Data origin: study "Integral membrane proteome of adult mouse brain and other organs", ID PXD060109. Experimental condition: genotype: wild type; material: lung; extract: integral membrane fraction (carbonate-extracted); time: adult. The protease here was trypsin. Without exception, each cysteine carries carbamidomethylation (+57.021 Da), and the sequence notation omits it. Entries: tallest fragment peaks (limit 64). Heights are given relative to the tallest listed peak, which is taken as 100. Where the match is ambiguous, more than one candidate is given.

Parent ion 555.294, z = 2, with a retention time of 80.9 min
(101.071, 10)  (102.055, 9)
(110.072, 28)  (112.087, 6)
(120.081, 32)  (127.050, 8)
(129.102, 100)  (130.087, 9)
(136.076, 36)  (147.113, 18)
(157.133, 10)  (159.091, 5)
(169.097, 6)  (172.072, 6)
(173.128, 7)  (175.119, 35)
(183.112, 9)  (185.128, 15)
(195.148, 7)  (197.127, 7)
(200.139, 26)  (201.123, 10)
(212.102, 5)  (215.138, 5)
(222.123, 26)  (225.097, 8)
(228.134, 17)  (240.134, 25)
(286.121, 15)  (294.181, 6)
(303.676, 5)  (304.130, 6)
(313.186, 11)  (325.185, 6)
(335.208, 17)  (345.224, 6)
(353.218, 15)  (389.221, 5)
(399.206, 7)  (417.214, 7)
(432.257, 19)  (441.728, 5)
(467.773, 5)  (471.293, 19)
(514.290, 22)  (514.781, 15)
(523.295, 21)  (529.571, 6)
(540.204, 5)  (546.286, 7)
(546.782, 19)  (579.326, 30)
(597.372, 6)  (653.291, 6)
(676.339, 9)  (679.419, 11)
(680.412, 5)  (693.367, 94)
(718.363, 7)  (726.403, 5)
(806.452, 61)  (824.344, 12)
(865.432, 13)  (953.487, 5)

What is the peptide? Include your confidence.
(fo)-M(ox)KLNFSGLR
Probability: 0.85

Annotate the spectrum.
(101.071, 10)[n/a]  (102.055, 9)[n/a]
(110.072, 28)[n/a]  (112.087, 6)[immonium R-NH3]
(120.081, 32)[immonium F]  (127.050, 8)[n/a]
(129.102, 100)[n/a]  (130.087, 9)[n/a]
(136.076, 36)[n/a]  (147.113, 18)[n/a]
(157.133, 10)[n/a]  (159.091, 5)[n/a]
(169.097, 6)[n/a]  (172.072, 6)[n/a]
(173.128, 7)[n/a]  (175.119, 35)[y(1)]
(183.112, 9)[n/a]  (185.128, 15)[n/a]
(195.148, 7)[n/a]  (197.127, 7)[n/a]
(200.139, 26)[n/a]  (201.123, 10)[n/a]
(212.102, 5)[n/a]  (215.138, 5)[n/a]
(222.123, 26)[n/a]  (225.097, 8)[n/a]
(228.134, 17)[n/a]  (240.134, 25)[b(2)-CH4SO]
(286.121, 15)[b(2)-H2O]  (294.181, 6)[n/a]
(303.676, 5)[n/a]  (304.130, 6)[b(2)]
(313.186, 11)[n/a]  (325.185, 6)[n/a]
(335.208, 17)[n/a]  (345.224, 6)[y(3)]
(353.218, 15)[b(3)-CH4SO]  (389.221, 5)[a(3)]
(399.206, 7)[b(3)-H2O]  (417.214, 7)[b(3)]
(432.257, 19)[y(4)]  (441.728, 5)[n/a]
(467.773, 5)[y(8)^2]  (471.293, 19)[n/a]
(514.290, 22)[n/a]  (514.781, 15)[n/a]
(523.295, 21)[precursor-CH4SO^2]  (529.571, 6)[n/a]
(540.204, 5)[n/a]  (546.286, 7)[precursor-H2O^2]
(546.782, 19)[precursor-NH3^2]  (579.326, 30)[y(5)]
(597.372, 6)[n/a]  (653.291, 6)[n/a]
(676.339, 9)[y(6)-NH3]  (679.419, 11)[n/a]
(680.412, 5)[n/a]  (693.367, 94)[y(6)]
(718.363, 7)[n/a]  (726.403, 5)[n/a]
(806.452, 61)[y(7)]  (824.344, 12)[n/a]
(865.432, 13)[n/a]  (953.487, 5)[n/a]

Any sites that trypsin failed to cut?
1 altogether: after K2.

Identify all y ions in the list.
y1, y3, y4, y5, y6, y7 and y8.

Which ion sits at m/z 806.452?
m/z 806.452 is labelled y(7), which refers to the last 7 residues (LNFSGLR), charge 1+.